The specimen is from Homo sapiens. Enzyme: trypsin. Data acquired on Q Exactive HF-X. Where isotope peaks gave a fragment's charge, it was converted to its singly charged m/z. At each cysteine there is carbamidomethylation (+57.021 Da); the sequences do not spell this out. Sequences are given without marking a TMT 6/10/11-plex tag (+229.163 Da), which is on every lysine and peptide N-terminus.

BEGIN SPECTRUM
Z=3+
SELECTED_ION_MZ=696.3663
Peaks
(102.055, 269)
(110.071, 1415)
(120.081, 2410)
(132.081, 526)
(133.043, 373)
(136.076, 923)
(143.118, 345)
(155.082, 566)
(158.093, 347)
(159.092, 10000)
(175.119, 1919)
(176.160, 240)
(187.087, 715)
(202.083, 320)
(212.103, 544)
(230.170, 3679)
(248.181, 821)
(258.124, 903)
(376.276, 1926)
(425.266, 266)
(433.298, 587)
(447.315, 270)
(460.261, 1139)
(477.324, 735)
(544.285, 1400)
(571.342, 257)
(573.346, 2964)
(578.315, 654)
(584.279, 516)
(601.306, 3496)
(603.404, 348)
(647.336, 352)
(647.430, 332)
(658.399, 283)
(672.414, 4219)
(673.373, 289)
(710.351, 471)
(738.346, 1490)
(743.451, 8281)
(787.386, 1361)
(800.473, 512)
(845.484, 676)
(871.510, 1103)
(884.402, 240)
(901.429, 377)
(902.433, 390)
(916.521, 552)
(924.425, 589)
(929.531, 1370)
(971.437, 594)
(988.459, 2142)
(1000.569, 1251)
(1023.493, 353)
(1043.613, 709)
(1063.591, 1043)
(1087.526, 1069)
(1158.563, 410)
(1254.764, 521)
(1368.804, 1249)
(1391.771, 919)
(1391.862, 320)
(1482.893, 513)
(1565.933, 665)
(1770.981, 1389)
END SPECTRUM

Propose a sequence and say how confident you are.
TELVAWAVSNWGPNSAR
Match confidence: confident, 99%

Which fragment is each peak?
Imm-W	159.092
b5	743.451
b4	672.414
cleaved tag	230.170
y6	601.306
b3	573.346
y9	988.459
y1	175.119
y5	544.285
b6	929.531
y7	787.386
b7	1000.569
b2	460.261
y10	1087.526
internal AW	258.124
y9-NH3	971.437
internal GP	155.082
internal PN	212.103
y6-NH3	584.279
y11	1158.563
y8+i	902.433
y8	901.429
y1-NH3	158.093
internal SN	202.083
Imm-E	102.055
y8-NH3	884.402

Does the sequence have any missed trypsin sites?
There are none.

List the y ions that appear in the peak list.
y1, y5, y6, y7, y8, y9, y10 and y11.